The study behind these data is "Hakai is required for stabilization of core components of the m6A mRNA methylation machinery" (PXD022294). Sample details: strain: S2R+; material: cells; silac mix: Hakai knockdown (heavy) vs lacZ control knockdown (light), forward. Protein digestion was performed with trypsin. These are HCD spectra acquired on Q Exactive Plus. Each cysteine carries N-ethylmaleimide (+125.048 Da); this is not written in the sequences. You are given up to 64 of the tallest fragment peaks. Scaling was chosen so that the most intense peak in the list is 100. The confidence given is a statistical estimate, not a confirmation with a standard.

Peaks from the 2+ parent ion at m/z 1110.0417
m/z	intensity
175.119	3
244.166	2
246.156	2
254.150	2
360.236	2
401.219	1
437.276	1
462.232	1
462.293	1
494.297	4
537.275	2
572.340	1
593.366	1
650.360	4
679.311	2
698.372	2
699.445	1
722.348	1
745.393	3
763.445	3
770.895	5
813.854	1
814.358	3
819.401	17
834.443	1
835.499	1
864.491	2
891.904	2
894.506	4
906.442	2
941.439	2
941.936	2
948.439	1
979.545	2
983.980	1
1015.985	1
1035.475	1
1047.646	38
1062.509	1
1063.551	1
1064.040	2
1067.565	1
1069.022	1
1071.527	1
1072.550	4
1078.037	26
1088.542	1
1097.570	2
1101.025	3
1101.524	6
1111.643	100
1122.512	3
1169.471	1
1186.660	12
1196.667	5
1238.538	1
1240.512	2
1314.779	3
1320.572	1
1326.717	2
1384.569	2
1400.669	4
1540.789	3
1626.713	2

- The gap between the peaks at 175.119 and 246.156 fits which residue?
  With a residue mass of 71.037, alanine (A) matches the gap of 71.037.

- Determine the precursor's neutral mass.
  Taking the proton mass 1.00728 off the m/z and then multiplying by 2 gives 2218.069 Da.

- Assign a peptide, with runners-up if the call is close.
  1) (pyro)-QLIVGVNKM(ox)DSSEPPYSEAR	99%

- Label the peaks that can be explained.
  175.12 y1 | 246.16 y2 | 437.28 b4 | 462.23 y4 | 494.30 b5 | 593.37 b6 | 722.35 y6 | 813.85 y14^2 | 819.40 y7 | 835.50 b8 | 891.90 y16^2 | 941.44 y17^2 | 941.94 y17^2 isotope | 948.44 y8 | 1035.48 y9 | 1078.04 precursor-CH4SO^2 | 1097.57 b10 | 1101.03 precursor-H2O^2 | 1101.52 precursor-NH3^2 | 1122.51 y10 | 1320.57 y12-CH4SO | 1384.57 y12 | 1400.67 b13 | 1626.71 y14

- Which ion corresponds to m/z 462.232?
  The ion y4 accounts for m/z 462.232: the last 4 residues (SEAR), charge 1+.

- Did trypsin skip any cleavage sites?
  1 left uncut: after K8.